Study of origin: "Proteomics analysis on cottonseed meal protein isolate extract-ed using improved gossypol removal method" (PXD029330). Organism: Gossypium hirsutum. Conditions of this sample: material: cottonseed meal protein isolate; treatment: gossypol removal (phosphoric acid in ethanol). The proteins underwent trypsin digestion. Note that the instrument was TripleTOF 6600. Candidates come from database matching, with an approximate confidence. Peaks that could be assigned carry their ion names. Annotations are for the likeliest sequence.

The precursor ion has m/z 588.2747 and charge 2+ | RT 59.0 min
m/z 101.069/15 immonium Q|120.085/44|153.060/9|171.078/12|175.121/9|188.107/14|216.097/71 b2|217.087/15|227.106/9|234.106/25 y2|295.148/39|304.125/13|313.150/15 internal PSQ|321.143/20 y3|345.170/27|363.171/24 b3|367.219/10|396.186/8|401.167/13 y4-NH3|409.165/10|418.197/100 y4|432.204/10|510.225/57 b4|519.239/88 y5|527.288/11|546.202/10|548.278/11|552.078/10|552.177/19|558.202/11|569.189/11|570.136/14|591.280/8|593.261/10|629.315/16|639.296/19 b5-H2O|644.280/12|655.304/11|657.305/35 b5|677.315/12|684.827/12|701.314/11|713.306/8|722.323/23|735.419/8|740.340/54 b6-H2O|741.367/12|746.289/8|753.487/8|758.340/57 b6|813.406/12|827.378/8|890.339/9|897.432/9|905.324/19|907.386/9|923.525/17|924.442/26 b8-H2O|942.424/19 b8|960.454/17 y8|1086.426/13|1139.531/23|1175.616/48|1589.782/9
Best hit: NTFFFTPSQS
Estimated probability: 0.99
Calculated monoisotopic mass: 1174.5295 Da | Precursor error: +4.6 ppm | Explained intensity: 50% | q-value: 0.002 | Order not shown by the fragments: N1-T2, Q9-S10